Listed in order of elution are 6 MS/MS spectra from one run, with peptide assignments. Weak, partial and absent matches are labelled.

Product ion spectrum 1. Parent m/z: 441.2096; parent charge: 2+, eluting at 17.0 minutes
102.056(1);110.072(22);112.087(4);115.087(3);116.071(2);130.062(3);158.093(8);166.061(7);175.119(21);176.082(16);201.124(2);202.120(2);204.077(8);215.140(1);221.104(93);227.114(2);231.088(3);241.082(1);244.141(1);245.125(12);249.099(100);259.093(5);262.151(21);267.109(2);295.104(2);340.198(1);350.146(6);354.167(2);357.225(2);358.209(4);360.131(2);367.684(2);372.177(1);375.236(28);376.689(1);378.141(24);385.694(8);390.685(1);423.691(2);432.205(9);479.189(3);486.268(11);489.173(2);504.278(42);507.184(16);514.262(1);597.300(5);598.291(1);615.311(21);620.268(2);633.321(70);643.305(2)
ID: [Gln->pyro-Glu]-QHEELSR
ID confidence: 25%
Not ruled out: [Gln->pyro-Glu]-QHEESLR, 25%; [Gln->pyro-Glu]-QHEESIR, 25%
Marked peaks under the best match: 102.06 [immonium E], 110.07 [immonium H], 112.09 [immonium R-NH3], 158.09 [y1-NH3], 175.12 [y1], 201.12 [internal-LS], 221.10 [a2], 231.09 [b2-H2O], 241.08 [internal-EE-H2O], 244.14 [y2-H2O], 245.13 [y2-NH3], 249.10 [b2], 259.09 [internal-EE], 262.15 [y2], 267.11 [internal-HE], 350.15 [a3], 354.17 [internal-EEL-H2O], 357.23 [y3-H2O], 358.21 [y3-NH3], 360.13 [b3-H2O], 372.18 [internal-EEL], 375.24 [y3], 376.69 [y6-H2O^2+], 378.14 [b3], 385.69 [y6^2+], 432.21 [precursor-H2O^2+], 479.19 [a4], 486.27 [y4-H2O], 489.17 [b4-H2O], 504.28 [y4], 507.18 [b4], 615.31 [y5-H2O], 620.27 [b5], 633.32 [y5]

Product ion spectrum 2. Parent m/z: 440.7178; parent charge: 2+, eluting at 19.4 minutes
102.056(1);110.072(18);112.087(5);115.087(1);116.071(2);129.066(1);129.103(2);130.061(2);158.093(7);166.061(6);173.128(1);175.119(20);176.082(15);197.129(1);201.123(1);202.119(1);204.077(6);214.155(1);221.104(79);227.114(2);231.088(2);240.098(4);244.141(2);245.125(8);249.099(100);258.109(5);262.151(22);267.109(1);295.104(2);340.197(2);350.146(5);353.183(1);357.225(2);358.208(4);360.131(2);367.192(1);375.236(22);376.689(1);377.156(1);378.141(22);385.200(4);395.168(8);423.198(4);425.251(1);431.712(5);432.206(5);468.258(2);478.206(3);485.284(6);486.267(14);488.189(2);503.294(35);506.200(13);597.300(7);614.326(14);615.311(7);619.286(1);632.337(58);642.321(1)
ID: [Gln->pyro-Glu]-QHEQLSR
ID confidence: 99%
Marked peaks: 102.06 [immonium E], 110.07 [immonium H], 112.09 [immonium R-NH3], 158.09 [y1-NH3], 173.13 [internal-LS-CO], 175.12 [y1], 201.12 [internal-LS], 221.10 [a2], 231.09 [b2-H2O], 240.10 [internal-EQ-H2O], 244.14 [y2-H2O], 245.13 [y2-NH3], 249.10 [b2], 258.11 [internal-EQ], 262.15 [y2], 267.11 [internal-HE], 350.15 [a3], 357.23 [y3-H2O], 358.21 [y3-NH3], 360.13 [b3-H2O], 375.24 [y3], 376.69 [y6-NH3^2+], 377.16 [internal-HEQ-H2O], 378.14 [b3], 385.20 [y6^2+], 395.17 [internal-HEQ], 431.71 [precursor-H2O^2+], 432.21 [precursor-NH3^2+], 478.21 [a4], 485.28 [y4-H2O], 486.27 [y4-NH3], 488.19 [b4-H2O], 503.29 [y4], 506.20 [b4], 614.33 [y5-H2O], 615.31 [y5-NH3], 619.29 [b5], 632.34 [y5]

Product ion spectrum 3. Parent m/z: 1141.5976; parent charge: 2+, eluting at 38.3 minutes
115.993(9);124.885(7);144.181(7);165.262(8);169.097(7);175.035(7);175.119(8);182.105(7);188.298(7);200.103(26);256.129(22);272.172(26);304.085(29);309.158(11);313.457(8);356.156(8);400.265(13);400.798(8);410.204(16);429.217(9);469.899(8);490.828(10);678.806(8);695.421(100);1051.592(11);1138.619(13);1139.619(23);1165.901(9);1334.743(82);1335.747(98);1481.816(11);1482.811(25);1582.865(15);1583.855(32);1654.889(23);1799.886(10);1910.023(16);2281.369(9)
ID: AQSSPASATFPVSVQEPPTKPR
ID confidence: 90%
Marked peaks: 169.10 [internal-PA], 175.12 [y1], 200.10 [b2], 256.13 [internal-SPA], 272.17 [y2], 356.16 [b4-H2O], 400.27 [y3], 695.42 [y6], 1051.59 [y9], 1138.62 [y10], 1334.74 [y12], 1335.75 [y12 13C], 1481.82 [y13], 1582.87 [y14]

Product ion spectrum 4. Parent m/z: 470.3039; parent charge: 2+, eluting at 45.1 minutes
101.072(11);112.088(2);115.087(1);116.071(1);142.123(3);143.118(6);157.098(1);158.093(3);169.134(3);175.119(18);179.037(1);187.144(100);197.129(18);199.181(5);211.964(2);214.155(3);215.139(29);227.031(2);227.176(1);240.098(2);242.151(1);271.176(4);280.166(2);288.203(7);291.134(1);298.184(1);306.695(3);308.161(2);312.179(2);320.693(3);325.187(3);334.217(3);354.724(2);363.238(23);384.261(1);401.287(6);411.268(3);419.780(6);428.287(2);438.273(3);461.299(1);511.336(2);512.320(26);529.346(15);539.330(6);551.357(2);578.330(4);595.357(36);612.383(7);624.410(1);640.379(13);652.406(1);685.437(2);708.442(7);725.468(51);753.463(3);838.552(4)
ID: TILPVGIAR
ID confidence: 75%
Not ruled out: TILPVGAIR, 10%
Marked peaks under the best match: 112.09 [immonium R-NH3], 157.10 [internal-VG], 158.09 [y1-NH3], 175.12 [y1], 187.14 [a2], 197.13 [b2-H2O], 199.18 [internal-IL-CO], 215.14 [b2], 227.18 [internal-IL], 242.15 [internal-GIA], 298.18 [y6-NH3^2+], 306.70 [y6^2+], 354.72 [y7-NH3^2+], 363.24 [y7^2+], 411.27 [y8-NH3^2+], 419.78 [y8^2+], 438.27 [internal-PVGIA], 461.30 [precursor-H2O^2+], 595.36 [y6-NH3], 612.38 [y6], 708.44 [y7-NH3], 725.47 [y7], 838.55 [y8]

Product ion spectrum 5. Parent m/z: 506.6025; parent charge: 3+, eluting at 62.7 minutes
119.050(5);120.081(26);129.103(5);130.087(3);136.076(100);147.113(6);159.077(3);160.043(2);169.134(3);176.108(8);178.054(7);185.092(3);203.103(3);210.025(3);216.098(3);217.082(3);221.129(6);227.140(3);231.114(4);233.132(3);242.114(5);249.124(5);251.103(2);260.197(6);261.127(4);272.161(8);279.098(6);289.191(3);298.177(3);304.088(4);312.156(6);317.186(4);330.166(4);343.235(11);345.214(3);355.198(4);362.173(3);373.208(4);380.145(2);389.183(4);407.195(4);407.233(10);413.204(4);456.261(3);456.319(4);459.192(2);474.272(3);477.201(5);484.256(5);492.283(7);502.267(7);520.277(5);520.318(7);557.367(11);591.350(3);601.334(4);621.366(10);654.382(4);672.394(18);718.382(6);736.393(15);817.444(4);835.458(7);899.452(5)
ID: FTTGLVYDTLM[Oxidation]LK
ID confidence: 99%
Marked peaks: 120.08 [immonium F], 129.10 [y1-H2O], 130.09 [y1-NH3], 136.08 [immonium Y], 147.11 [y1], 159.08 [internal-TG], 185.09 [internal-TT-H2O], 203.10 [internal-TT], 217.08 [internal-DT], 221.13 [a2], 231.11 [b2-H2O], 233.13 [internal-LM[Oxidation]-CO], 249.12 [b2], 251.10 [internal-YD-CO], 260.20 [y2], 261.13 [internal-LM[Oxidation]], 272.16 [internal-TGL], 279.10 [internal-YD], 312.16 [internal-DTL-H2O], 330.17 [internal-DTL], 343.24 [y3-CH4SO], 362.17 [internal-TLM[Oxidation]], 373.21 [internal-TTGL], 380.15 [internal-YDT], 389.18 [b4-H2O], 407.20 [b4], 407.23 [y3], 456.32 [y4-CH4SO], 477.20 [internal-DTLM[Oxidation]], 492.28 [a5], 502.27 [b5-H2O], 520.28 [b5], 520.32 [y4], 557.37 [y5-CH4SO], 601.33 [b6-H2O], 621.37 [y5], 672.39 [y6-CH4SO], 718.38 [y6-H2O], 736.39 [y6], 835.46 [y7-CH4SO], 899.45 [y7]

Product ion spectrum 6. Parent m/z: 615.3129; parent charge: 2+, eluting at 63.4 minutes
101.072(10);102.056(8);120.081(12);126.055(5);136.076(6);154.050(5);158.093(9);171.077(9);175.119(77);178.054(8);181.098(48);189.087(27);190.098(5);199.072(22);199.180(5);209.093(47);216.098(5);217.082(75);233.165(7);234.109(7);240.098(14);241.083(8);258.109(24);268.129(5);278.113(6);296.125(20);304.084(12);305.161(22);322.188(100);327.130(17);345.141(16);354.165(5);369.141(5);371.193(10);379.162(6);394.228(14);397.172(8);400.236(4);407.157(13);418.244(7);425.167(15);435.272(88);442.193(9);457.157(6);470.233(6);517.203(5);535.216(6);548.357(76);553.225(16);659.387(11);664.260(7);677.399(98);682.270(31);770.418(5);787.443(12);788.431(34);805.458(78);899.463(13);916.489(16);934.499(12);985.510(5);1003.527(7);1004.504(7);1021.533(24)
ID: [Gln->pyro-Glu]-QPSEQELLFR
ID confidence: 99%
Marked peaks: 101.07 [immonium Q], 102.06 [immonium E], 120.08 [immonium F], 158.09 [y1-NH3], 175.12 [y1], 181.10 [a2], 189.09 [internal-SE-CO], 199.07 [internal-SE-H2O], 209.09 [b2], 217.08 [internal-SE], 240.10 [internal-EQ-H2O], 258.11 [internal-EQ], 268.13 [a3], 278.11 [b3-H2O], 296.13 [b3], 305.16 [y2-NH3], 322.19 [y2], 327.13 [internal-SEQ-H2O], 345.14 [internal-SEQ], 371.19 [internal-QEL], 394.23 [y6-H2O^2+], 397.17 [a4], 407.16 [b4-H2O], 418.24 [y3-NH3], 425.17 [b4], 435.27 [y3], 442.19 [internal-PSEQ], 535.22 [b5-H2O], 548.36 [y4], 553.23 [b5], 659.39 [y5-H2O], 664.26 [b6-H2O], 677.40 [y5], 682.27 [b6], 787.44 [y6-H2O], 788.43 [y6-NH3], 805.46 [y6], 916.49 [y7-H2O], 934.50 [y7], 1003.53 [y8-H2O], 1004.50 [y8-NH3], 1021.53 [y8]

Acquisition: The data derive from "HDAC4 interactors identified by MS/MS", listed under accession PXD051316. Organism(s): Homo sapiens. The study investigates how HDAC4 forms a complex with HDAC1/HDAC2 to deacetylate H2BK120 and support homologous recombination DNA repair, and how HDAC4 degradation contributes to senescence. For interactor discovery, GFP-tagged HDAC4 was pulled down from leiomyosarcoma cell lysates with GFP-Trap beads (V5-Trap beads as control) and the co-purified proteins were identified by LC-MS/MS. Sample details: strain: SK-LMS-1; material: cell lysate; genotype: HDAC4-GFP expression; treatment: HDAC4-GFP pull-down (GFP-Trap beads); extract: immunoprecipitate, in-gel trypsin digest; method: nano LC-MS/MS, Top20 data-dependent acquisition. Proteolytic enzyme: trypsin. Fragmentation was carried out by HCD.